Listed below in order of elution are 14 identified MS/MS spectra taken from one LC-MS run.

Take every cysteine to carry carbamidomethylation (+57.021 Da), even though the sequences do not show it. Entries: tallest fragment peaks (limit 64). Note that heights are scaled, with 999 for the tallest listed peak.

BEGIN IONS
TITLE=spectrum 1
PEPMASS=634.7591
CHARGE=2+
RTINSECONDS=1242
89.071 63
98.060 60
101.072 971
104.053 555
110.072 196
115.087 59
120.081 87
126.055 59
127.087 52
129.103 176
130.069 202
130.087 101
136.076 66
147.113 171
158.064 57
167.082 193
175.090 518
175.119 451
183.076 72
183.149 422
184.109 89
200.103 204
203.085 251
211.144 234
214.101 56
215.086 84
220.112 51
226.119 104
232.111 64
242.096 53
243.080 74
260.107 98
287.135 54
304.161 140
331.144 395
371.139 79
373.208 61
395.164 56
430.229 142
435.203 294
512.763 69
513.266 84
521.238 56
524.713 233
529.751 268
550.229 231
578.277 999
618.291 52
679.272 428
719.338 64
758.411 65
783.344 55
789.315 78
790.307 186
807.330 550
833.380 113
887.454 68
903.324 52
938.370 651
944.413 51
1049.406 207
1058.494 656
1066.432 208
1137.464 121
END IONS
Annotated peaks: 175.119 y1 +R | 304.161 y2 +E | 435.203 y3 +M | 550.229 y4 +D | 679.272 y5 +E | 807.330 y6 +Q | 938.370 y7 +M | 1066.432 y8 +Q | 1137.464 y9 +A | 203.085 b2 +MA | 331.144 b3 +Q | 287.135 y2-NH3 | 789.315 y6-H2O | 790.307 y6-NH3 | 395.164 y6-H2O²⁺ | 1049.406 y8-NH3 | 524.713 y8-H2O²⁺ | 175.090 a2 | 200.103 int(AQ) | 232.111 int(QM-CO) | 260.107 int(QM) | 101.072 imm(Q) | 104.053 imm(M)
Best match: MAQMQEDMER
Assignment confidence: firm, 99%
Theoretical neutral mass: 1267.4995 Da | Error: +3.2 ppm | Observed mass: 1267.504 Da
Probable co-eluting peptide: LPPQNTGMGPEK (2+, m/z 634.82): 147.113 y1 | 211.144 b2 | 373.208 y3 | 430.229 y4 | 618.291 y6 | 719.338 y7 | 833.380 y8 | 1058.494 y10

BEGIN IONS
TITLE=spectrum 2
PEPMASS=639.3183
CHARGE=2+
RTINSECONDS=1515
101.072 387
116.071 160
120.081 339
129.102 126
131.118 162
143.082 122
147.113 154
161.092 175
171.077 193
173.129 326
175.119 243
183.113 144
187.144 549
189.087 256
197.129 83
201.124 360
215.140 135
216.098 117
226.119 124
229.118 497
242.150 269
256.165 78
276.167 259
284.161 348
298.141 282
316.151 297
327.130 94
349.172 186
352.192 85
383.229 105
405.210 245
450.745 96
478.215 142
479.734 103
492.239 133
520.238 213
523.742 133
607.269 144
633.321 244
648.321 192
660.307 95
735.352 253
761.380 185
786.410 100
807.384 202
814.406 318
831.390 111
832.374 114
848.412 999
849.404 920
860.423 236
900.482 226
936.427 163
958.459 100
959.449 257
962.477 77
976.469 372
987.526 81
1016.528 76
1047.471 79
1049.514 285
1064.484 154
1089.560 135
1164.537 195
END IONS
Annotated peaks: 147.113 y1 +K | 349.172 y3 +SD | 478.215 y4 +E | 648.321 y6 +GL | 735.352 y7 +S | 849.404 y8 +N | 962.477 y9 +I | 1049.514 y10 +S | 1164.537 y11 +D | 229.118 b2 +ID | 316.151 b3 +S | 129.102 y1-H2O | 831.390 y8-H2O | 832.374 y8-NH3 | 298.141 b3-H2O | 201.124 a2
Best match: IDSINSGLESDK
Assignment confidence: firm, 99%
Theoretical neutral mass: 1276.6147 Da | Error: +5.8 ppm | Observed mass: 1276.622 Da

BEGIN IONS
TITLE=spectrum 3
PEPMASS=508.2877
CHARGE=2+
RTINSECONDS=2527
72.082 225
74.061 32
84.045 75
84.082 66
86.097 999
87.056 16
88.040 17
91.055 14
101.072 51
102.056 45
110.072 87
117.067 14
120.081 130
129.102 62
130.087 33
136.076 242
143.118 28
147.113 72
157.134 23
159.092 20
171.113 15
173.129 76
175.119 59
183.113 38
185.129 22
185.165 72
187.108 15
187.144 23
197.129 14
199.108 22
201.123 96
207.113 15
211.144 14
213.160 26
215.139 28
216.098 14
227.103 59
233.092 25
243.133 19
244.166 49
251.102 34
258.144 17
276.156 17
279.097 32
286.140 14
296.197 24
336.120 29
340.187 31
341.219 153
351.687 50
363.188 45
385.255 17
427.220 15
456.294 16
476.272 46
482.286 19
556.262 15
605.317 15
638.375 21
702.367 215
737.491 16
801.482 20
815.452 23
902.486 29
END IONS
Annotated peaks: 147.113 y1 +K | 276.156 y2 +E | 363.188 y3 +S | 476.272 y4 +L | 605.317 y5 +E | 702.367 y6 +P | 351.687 y6²⁺ | 815.452 y7 +I | 902.486 y8 +S | 201.123 b2 +IS | 129.102 y1-H2O | 130.087 y1-NH3 | 258.144 y2-H2O | 183.113 b2-H2O | 296.197 b3-H2O | 173.129 a2 | 199.108 int(PE-CO) | 211.144 int(IP) | 215.139 int(EL-CO) | 227.103 int(PE) | 243.133 int(EL) | 340.187 int(IPE) | 427.220 int(SIPE) | 556.262 int(PELSE) | 84.045 imm(E-H2O) | 84.082 imm(K-NH3) | 86.097 imm(L/I) | 102.056 imm(E)
Best match: ISIPELSEK
Assignment confidence: firm, 99%
Theoretical neutral mass: 1014.5597 Da | Error: +1.1 ppm | Observed mass: 1014.561 Da

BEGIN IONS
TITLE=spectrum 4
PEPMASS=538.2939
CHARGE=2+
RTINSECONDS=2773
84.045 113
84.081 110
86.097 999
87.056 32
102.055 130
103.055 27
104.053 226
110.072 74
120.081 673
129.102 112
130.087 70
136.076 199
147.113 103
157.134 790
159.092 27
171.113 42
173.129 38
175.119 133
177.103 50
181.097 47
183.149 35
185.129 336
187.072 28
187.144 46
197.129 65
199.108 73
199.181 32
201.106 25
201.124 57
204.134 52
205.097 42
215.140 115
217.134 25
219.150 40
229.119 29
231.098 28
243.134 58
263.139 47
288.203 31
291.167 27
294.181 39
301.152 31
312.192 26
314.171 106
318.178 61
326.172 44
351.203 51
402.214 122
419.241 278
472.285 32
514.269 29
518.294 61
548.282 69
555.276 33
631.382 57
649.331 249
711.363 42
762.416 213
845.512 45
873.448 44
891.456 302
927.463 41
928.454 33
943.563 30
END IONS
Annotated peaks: 175.119 y1 +R | 419.241 y3 +PF | 548.282 y4 +E | 649.331 y5 +T | 762.416 y6 +L | 891.456 y7 +E | 185.129 b2 +AI | 314.171 b3 +E | 402.214 y3-NH3 | 873.448 y7-H2O | 157.134 a2 | 187.144 int(LT-CO) | 197.129 int(LT-H2O) | 215.140 int(LT) | 231.098 int(TE) | 243.134 int(IE) | 84.045 imm(E-H2O) | 86.097 imm(L/I) | 102.055 imm(E) | 120.081 imm(F)
Best match: AIELTEPFR
Assignment confidence: firm, 99%
Theoretical neutral mass: 1074.5710 Da | Error: +2.1 ppm | Observed mass: 1074.573 Da
Probable co-eluting peptide: MPTILSINGK (2+, m/z 537.31): 147.113 y1 | 204.134 y2 | 318.178 y3 | 518.294 y5 | 631.382 y6 | 845.512 y8

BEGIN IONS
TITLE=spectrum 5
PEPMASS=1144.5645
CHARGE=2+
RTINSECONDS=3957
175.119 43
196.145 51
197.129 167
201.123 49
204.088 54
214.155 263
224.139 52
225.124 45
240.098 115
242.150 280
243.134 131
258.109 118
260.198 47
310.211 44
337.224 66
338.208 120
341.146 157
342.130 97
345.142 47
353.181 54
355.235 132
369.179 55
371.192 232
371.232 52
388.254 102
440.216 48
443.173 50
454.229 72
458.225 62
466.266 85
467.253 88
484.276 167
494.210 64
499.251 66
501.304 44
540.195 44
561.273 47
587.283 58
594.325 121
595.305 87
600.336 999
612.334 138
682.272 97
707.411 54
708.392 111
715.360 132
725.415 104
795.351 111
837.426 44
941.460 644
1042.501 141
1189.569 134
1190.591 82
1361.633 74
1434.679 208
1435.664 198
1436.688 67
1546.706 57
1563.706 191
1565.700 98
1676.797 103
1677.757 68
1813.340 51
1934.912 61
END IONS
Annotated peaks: 260.198 y2 +LK | 388.254 y3 +Q | 600.336 y5 +PD | 715.360 y6 +D | 941.460 y8 +PE | 1042.501 y9 +T | 1189.569 y10 +F | 1434.679 y13 +GGM | 1563.706 y14 +E | 1676.797 y15 +I | 242.150 b2 +QI | 355.235 b3 +I | 484.276 b4 +E | 612.334 b5 +Q | 725.415 b6 +I | 371.232 y3-NH3 | 224.139 b2-H2O | 225.124 b2-NH3 | 337.224 b3-H2O | 338.208 b3-NH3 | 466.266 b4-H2O | 467.253 b4-NH3 | 594.325 b5-H2O | 595.305 b5-NH3 | 707.411 b6-H2O | 708.392 b6-NH3 | 837.426 b7-NH3 | 214.155 a2 | 240.098 int(EQ-H2O) | 243.134 int(IE) | 258.109 int(EQ) | 341.146 int(PDQ) | 342.130 int(PED) | 353.181 int(IEQ-H2O) | 371.192 int(IEQ) | 454.229 int(PDQL) | 682.272 int(PEDPDQ)
Best match: QIIEQIEGGMFTPEDPDQLK
Assignment confidence: firm, 99%
Theoretical neutral mass: 2287.1042 Da | Error: +4.5 ppm | Observed mass: 2287.114 Da

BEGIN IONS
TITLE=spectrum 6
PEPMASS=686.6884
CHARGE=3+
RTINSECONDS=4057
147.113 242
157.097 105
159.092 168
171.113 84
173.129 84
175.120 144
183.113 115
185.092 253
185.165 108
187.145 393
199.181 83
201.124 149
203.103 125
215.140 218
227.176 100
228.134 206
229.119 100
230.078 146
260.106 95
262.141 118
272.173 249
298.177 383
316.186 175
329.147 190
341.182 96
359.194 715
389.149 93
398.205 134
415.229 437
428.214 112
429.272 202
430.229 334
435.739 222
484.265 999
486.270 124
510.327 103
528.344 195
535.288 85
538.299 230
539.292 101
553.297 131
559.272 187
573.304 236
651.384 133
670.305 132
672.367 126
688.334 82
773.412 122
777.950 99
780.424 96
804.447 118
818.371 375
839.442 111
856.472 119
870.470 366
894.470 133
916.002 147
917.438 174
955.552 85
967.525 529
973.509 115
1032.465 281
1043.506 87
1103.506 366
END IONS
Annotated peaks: 147.113 y1 +K | 262.141 y2 +D | 359.194 y3 +P | 430.229 y4 +A | 559.272 y5 +E | 818.371 y7 +MQ | 917.438 y8 +V | 1032.465 y9 +D | 1103.506 y10 +A | 203.103 b2 +TT | 316.186 b3 +L | 429.272 b4 +L | 528.344 b5 +V | 856.472 b8 +VDN | 955.552 b9 +V | 341.182 y3-H2O | 670.305 y6-NH3 | 185.092 b2-H2O | 298.177 b3-H2O | 510.327 b5-H2O | 839.442 b8-NH3 | 329.147 int(VDN) | 389.149 int(MQE) | 428.214 int(VVDN)
Best match: TTLLVVDNVADVMQEAPDK
Assignment confidence: firm, 99%
Theoretical neutral mass: 2057.0351 Da | Error: +4.0 ppm | Observed mass: 2057.043 Da
Probable co-eluting peptide: TILNGGIFLYPPTVSAPNGK (3+, m/z 687.05): 215.140 b2 | 415.229 y4 | 486.270 y5 | 573.304 y6 | 672.367 y7 | 773.412 y8 | 870.470 y9 | 967.525 y10

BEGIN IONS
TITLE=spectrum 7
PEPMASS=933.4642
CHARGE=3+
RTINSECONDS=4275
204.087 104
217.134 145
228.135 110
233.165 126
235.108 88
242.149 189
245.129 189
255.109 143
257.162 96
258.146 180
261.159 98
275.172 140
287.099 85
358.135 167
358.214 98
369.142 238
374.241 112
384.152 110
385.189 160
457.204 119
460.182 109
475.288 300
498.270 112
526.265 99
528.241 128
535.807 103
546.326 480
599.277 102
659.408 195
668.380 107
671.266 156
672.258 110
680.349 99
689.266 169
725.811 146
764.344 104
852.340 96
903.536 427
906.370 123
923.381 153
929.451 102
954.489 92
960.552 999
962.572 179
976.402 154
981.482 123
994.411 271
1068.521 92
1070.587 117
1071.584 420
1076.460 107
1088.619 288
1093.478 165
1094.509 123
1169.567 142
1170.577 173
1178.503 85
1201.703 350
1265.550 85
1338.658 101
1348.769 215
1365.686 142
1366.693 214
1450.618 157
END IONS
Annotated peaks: 275.172 y2 +QK | 374.241 y3 +V | 475.288 y4 +T | 546.326 y5 +A | 659.408 y6 +I | 903.536 y8 +PF | 960.552 y9 +G | 1088.619 y10 +Q | 1201.703 y11 +L | 1348.769 y12 +F | 689.266 b7 | 852.340 b8 +Y | 923.381 b9 +A | 994.411 b10 +A | 1093.478 b11 +V | 1265.550 b13 +GD | 1450.618 b15 +NA | 257.162 y2-H2O | 258.146 y2-NH3 | 1070.587 y10-H2O | 1071.584 y10-NH3 | 535.807 y10-H2O²⁺ | 255.109 b3-H2O | 384.152 b4-H2O | 671.266 b7-H2O | 672.258 b7-NH3 | 976.402 b10-H2O | 1076.460 b11-NH3 | 245.129 a3 | 228.135 int(VQ) | 233.165 int(FL-CO) | 235.108 int(AY) | 242.149 int(LQ) | 261.159 int(FL) | 287.099 int(GDN) | 358.135 int(GDNA) | 358.214 int(PFI)
Best match: NGTETDAYAAVGDNAFLQGPFIATVQK
Assignment confidence: firm, 99%
Theoretical neutral mass: 2797.3559 Da | Error: +5.3 ppm | Observed mass: 2797.371 Da

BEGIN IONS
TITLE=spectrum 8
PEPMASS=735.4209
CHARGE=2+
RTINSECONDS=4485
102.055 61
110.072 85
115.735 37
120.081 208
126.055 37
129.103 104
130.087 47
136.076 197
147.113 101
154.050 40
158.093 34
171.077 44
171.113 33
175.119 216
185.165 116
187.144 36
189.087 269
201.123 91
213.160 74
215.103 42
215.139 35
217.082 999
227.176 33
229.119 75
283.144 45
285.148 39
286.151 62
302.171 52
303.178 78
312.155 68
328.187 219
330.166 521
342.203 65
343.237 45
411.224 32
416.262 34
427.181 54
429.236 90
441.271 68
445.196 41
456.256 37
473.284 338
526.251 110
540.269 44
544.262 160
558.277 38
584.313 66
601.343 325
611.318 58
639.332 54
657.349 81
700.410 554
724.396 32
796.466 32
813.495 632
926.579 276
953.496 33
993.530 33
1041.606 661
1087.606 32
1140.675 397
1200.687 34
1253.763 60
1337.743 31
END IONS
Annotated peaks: 175.119 y1 +R | 303.178 y2 +Q | 416.262 y3 +L | 473.284 y4 +G | 601.343 y5 +Q | 700.410 y6 +V | 813.495 y7 +L | 926.579 y8 +I | 1041.606 y9 +D | 1140.675 y10 +V | 1253.763 y11 +I | 217.082 b2 +SE | 330.166 b3 +I | 429.236 b4 +V | 544.262 b5 +D | 657.349 b6 +I | 158.093 y1-NH3 | 286.151 y2-NH3 | 456.256 y4-NH3 | 584.313 y5-NH3 | 796.466 y7-NH3 | 312.155 b3-H2O | 411.224 b4-H2O | 526.251 b5-H2O | 639.332 b6-H2O | 189.087 a2 | 302.171 a3 | 171.113 int(GL) | 185.165 int(IV-CO) | 201.123 int(DI-CO) | 213.160 int(IV) | 215.103 int(VD) | 227.176 int(IL) | 229.119 int(DI) | 328.187 int(IVD) | 342.203 int(EIV) | 441.271 int(IVDI) | 102.055 imm(E)
Best match: SEIVDILVQGLQR
Assignment confidence: firm, 99%
Theoretical neutral mass: 1468.8249 Da | Error: +1.6 ppm | Observed mass: 1468.827 Da

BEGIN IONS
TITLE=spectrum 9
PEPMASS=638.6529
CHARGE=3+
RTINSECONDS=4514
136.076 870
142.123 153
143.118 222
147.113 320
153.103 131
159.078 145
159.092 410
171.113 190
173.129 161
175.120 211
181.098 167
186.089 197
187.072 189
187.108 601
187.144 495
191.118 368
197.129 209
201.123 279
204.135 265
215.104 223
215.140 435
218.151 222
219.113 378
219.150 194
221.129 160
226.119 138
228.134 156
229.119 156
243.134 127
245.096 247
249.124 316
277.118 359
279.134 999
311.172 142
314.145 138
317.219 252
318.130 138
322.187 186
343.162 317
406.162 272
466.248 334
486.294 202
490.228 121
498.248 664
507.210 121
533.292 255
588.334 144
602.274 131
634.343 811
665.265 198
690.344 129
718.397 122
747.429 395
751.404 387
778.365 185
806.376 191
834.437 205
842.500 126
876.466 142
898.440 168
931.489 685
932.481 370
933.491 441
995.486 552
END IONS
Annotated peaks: 147.113 y1 +K | 218.151 y2 +A | 588.334 y5 +EQL | 751.404 y6 +Y | 898.440 y7 +M[Oxidation] | 995.486 y8 +P | 498.248 y8²⁺ | 215.140 b2 +LT | 806.376 b6 | 201.123 y2-NH3 | 834.437 y7-CH4SO | 931.489 y8-CH4SO | 466.248 y8-CH4SO²⁺ | 197.129 b2-H2O | 187.144 a2 | 406.162 int(FEE) | 507.210 int(TFEE) | 665.265 int(PM[Oxidation]YEQ) | 136.076 imm(Y) | 159.092 imm(W)
Best match: LTFEEWLPM[Oxidation]YEQLAK
Assignment confidence: firm, 99%
Theoretical neutral mass: 1912.9281 Da | Error: +4.6 ppm | Observed mass: 1912.937 Da

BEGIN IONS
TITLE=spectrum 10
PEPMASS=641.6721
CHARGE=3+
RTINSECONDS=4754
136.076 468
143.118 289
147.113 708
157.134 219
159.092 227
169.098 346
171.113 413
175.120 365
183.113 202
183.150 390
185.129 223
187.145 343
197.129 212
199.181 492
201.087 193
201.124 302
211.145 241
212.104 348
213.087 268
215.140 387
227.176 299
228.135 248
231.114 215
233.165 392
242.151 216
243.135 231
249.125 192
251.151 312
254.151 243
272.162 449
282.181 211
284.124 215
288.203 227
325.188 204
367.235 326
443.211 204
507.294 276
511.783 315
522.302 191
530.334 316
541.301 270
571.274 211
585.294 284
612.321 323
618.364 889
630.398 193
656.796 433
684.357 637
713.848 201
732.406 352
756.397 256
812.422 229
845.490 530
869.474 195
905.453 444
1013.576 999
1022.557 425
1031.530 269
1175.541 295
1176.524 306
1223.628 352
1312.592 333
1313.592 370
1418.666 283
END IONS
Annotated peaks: 147.113 y1 +K | 197.129 y3²⁺ +FV | 522.302 y4 +E | 1175.541 y9 | 1312.592 y10 +H | 656.796 y10²⁺ | 905.453 y15²⁺ | 171.113 b2 +IG | 367.235 b4-H2O | 845.490 b8-H2O | 143.118 a2 | 1313.592 y10 isotope
Best match: IGLTLLHDEFFDEFVK
Assignment confidence: good, 85%
Theoretical neutral mass: 1921.9826 Da | Error: +6.2 ppm | Observed mass: 1921.994 Da

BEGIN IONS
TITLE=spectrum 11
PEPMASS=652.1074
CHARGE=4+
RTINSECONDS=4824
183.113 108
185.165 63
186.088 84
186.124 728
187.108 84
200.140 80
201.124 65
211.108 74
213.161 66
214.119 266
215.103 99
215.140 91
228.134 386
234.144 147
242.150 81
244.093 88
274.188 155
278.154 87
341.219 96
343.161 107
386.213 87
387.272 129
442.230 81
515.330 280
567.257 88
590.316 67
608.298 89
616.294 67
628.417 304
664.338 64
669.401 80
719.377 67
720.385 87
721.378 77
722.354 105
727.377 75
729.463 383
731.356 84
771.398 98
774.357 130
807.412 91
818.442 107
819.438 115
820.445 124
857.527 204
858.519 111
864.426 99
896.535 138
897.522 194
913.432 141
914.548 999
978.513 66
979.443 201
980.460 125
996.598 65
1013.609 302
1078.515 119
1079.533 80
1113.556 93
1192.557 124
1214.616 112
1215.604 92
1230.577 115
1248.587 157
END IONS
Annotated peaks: 274.188 y2 +VR | 387.272 y3 +L | 515.330 y4 +Q | 628.417 y5 +L | 729.463 y6 +T | 857.527 y7 +Q | 914.548 y8 +G | 1013.609 y9 +V | 214.119 b2 +NV | 1192.557 b12 | 896.535 y8-H2O | 897.522 y8-NH3 | 731.356 b15-H2O²⁺ | 186.124 a2 | 183.113 int(TV-H2O) | 185.165 int(LV-CO) | 186.088 int(GQ) | 187.108 int(VD-CO) | 201.124 int(TV) | 213.161 int(LV) | 215.103 int(VD) | 215.140 int(TL) | 242.150 int(LQ)
Best match: NVDGSAVHPTVDVTSLVGQTLQLVR
Assignment confidence: good, 90%
Theoretical neutral mass: 2604.3871 Da | Error: +5.1 ppm | Observed mass: 2604.400 Da
Probable co-eluting peptide: LNLADVLTSLGEHGIADSK (3+, m/z 651.68): 228.134 b2 | 234.144 y2 | 341.219 b3 | 590.316 y6 | 727.377 y7 | 913.432 y9 | 1113.556 y11

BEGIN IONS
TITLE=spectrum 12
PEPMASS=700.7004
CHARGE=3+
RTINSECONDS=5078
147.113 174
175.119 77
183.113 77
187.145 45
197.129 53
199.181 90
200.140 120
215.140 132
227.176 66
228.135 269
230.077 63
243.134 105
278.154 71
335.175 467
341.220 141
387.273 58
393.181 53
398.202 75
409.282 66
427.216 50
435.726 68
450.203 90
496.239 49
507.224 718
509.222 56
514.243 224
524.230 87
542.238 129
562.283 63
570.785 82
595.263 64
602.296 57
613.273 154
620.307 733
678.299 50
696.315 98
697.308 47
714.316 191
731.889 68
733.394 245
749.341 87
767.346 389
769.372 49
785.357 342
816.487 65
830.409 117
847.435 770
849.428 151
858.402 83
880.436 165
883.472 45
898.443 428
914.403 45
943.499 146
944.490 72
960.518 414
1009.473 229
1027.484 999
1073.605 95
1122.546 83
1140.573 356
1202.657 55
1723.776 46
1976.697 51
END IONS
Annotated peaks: 147.113 y1 +K | 278.154 y2 +M | 335.175 y3 +G | 450.203 y4 +D | 507.224 y5 +G | 620.307 y6 +L | 733.394 y7 +L | 847.435 y8 +N | 960.518 y9 +L | 1073.605 y10 +I | 1202.657 y11 +E | 542.238 b4 | 613.273 b5 +A | 714.316 b6 +T | 785.357 b7 +A | 393.181 b7²⁺ | 898.443 b8 +I | 1027.484 b9 +E | 514.243 b9²⁺ | 1140.573 b10 +I | 570.785 b10²⁺ | 602.296 y6-H2O | 830.409 y8-NH3 | 943.499 y9-NH3 | 524.230 b4-H2O | 595.263 b5-H2O | 696.315 b6-H2O | 767.346 b7-H2O | 880.436 b8-H2O | 1009.473 b9-H2O | 731.889 b13-H2O²⁺ | 199.181 int(IL-CO) | 200.140 int(LN-CO) | 215.140 int(IE-CO) | 227.176 int(IL) | 228.135 int(LN) | 230.077 int(GDG) | 243.134 int(IE) | 341.220 int(ILN)
Best match: EQFHATAIEILNLLGDGMK
Assignment confidence: firm, 99%
Theoretical neutral mass: 2099.0721 Da | Error: +3.4 ppm | Observed mass: 2099.079 Da

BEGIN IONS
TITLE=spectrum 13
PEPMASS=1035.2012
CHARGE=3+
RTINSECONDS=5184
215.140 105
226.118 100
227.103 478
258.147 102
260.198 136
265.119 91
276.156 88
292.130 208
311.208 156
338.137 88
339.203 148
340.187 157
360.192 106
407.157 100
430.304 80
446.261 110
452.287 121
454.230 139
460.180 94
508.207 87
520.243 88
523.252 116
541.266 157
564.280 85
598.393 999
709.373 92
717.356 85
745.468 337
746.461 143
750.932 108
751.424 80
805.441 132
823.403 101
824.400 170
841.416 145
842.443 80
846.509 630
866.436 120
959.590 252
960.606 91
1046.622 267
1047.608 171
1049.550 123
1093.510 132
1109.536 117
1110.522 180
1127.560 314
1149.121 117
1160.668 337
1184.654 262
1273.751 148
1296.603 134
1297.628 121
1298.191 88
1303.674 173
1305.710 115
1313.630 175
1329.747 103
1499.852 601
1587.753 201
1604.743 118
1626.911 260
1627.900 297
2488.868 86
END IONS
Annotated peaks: 260.198 y2 +LK | 430.304 y4 +GI | 598.393 y6 +PA | 745.468 y7 +F | 846.509 y8 +T | 959.590 y9 +I | 1046.622 y10 +S | 1160.668 y11 +N | 1273.751 y12 +L | 1499.852 y14 +PE | 1627.900 y15 +Q | 841.416 b9 | 1127.560 b12 +TNA | 1313.630 b13 +W | 1604.743 b15 +YQ | 805.441 y15-H2O²⁺ | 460.180 b5-NH3 | 823.403 b9-H2O | 824.400 b9-NH3 | 1109.536 b12-H2O | 1110.522 b12-NH3 | 1296.603 b13-NH3 | 215.140 int(IT) | 226.118 int(QP) | 227.103 int(PE) | 292.130 int(YQ) | 339.203 int(PAGI) | 340.187 int(PEL) | 452.287 int(PAGIL) | 454.230 int(PELN) | 541.266 int(PELNS)
Best match: TGFNGPPGITNAWYQPELNSITFPAGILK
Assignment confidence: firm, 99%
Theoretical neutral mass: 3102.5815 Da | Error: +0.1 ppm | Observed mass: 3102.582 Da

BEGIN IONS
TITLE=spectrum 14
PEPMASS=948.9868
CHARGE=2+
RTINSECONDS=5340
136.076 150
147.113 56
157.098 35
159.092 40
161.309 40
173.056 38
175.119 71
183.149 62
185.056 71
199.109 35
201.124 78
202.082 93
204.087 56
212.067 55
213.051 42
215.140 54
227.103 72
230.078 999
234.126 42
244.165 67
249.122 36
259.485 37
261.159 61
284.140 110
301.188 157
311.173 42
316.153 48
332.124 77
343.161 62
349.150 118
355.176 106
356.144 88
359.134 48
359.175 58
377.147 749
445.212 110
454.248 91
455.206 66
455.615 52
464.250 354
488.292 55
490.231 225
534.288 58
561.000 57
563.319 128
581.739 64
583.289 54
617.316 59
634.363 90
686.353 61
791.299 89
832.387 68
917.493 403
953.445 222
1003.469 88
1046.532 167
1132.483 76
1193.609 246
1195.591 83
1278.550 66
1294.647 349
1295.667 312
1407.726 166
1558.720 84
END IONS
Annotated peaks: 147.113 y1 +K | 244.165 y2 +P | 301.188 y3 +G | 464.250 y4 +Y | 563.319 y5 +V | 634.363 y6 +A | 917.493 y8 +PW | 1046.532 y9 +E | 1193.609 y10 +F | 1294.647 y11 +T | 1407.726 y12 +L | 230.078 b2 +DN | 377.147 b3 +F | 490.231 b4 +L | 212.067 b2-H2O | 213.051 b2-NH3 | 359.134 b3-H2O | 686.353 b6-H2O | 202.082 a2 | 349.150 a3 | 199.109 int(EP-CO) | 215.140 int(LT) | 227.103 int(EP) | 249.122 int(TF) | 261.159 int(FL) | 284.140 int(PW) | 355.176 int(PWA) | 454.248 int(PWAV) | 136.076 imm(Y) | 159.092 imm(W)
Best match: DNFLLTFEPWAVYGPK
Assignment confidence: firm, 99%
Theoretical neutral mass: 1895.9458 Da | Error: +7.0 ppm | Observed mass: 1895.959 Da

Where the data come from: Apparently 1 µg total protein injected on a Q Exactive with a 12 cm column at room temperature; acetic acid may have been used in extraction. Proteins were cut into peptides with trypsin. Precursors were fragmented using HCD.